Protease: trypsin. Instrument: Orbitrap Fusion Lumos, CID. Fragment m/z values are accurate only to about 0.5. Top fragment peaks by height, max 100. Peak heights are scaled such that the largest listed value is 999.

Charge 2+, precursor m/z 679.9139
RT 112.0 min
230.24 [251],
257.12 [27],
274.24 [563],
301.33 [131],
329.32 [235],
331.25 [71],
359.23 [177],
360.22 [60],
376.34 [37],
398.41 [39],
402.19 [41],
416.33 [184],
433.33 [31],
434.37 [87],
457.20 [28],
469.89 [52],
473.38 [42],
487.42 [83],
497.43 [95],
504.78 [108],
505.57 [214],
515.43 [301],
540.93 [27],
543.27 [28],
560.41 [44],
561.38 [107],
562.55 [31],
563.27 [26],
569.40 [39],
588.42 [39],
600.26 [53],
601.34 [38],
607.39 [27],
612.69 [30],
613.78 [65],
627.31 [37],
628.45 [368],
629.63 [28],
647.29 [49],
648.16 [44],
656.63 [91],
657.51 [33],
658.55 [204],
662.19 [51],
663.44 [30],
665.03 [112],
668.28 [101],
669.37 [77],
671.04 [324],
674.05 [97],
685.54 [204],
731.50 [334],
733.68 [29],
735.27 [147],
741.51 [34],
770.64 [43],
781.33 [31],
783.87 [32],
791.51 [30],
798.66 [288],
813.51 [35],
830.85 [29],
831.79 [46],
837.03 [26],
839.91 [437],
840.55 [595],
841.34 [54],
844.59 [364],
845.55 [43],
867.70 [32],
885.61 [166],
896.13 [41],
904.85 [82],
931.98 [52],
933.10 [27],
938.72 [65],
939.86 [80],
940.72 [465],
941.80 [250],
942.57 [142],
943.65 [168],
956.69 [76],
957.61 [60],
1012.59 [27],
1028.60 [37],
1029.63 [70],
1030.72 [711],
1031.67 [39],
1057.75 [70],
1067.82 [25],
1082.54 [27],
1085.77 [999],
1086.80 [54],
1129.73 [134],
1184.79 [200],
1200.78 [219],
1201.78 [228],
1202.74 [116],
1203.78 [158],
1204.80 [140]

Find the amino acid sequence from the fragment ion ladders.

Converting the precursor at m/z 679.9139 (2+) to neutral mass gives 1357.813 Da.

y series, C-terminal residue first, counted from water plus a proton (19.018):
y2 274.24: +255.22 = possibly R + V
y? 561.38: +287.14 = possibly M + R, or T + W
y? 731.50: +170.12 = possibly A + V, or G + L/I
y? 844.59: +113.09 = L/I
y? 943.65: +99.06 = V
y? 1030.72: +87.07 = S
How far from the last y ion to MH+? 328.10 = V with the terminal +229.16

b series, reading in from the N-terminus, initial value a proton (1.007):
b1 329.32: +328.31 = V with the terminal +229.16
b2 416.33: +87.01 = S
b3 515.43: +99.10 = V
b4 628.45: +113.02 = L/I
b5 685.54: +57.09 = G
b6 798.66: +113.12 = L/I
b7 885.61: +86.95 = S
b8 956.69: +71.08 = A
b9 1085.77: +129.08 = E
b10 1184.79: +99.02 = V
Gap between the last b ion and the whole peptide (MH+, less water): 156.02 = R

(tmt)-VSVIGLSAEVR matches; calculated mass 1357.813 Da. These steps cannot tell L from I.

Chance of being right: 0.99
What each peak is:
* 274.24 = y2
* 561.38 = y5
* 731.50 = y7
* 844.59 = y8
* 943.65 = y9
* 1030.72 = y10
* 329.32 = b1
* 416.33 = b2
* 515.43 = b3
* 628.45 = b4
* 685.54 = b5
* 798.66 = b6
* 885.61 = b7
* 956.69 = b8
* 1085.77 = b9
* 1184.79 = b10
* 543.27 = y5-18
* 1012.59 = y10-18
* 398.41 = b2-18
* 497.43 = b3-18
* 867.70 = b7-18
* 938.72 = b8-18
* 301.33 = a1
* 487.42 = a3
* 770.64 = a6
* 1057.75 = a9
* 671.04 = prec-18^2
* 562.55 = y5 iso1
* 629.63 = b4 iso1
* 845.55 = y8 iso1
* 1031.67 = y10 iso1
* 1086.80 = b9 iso1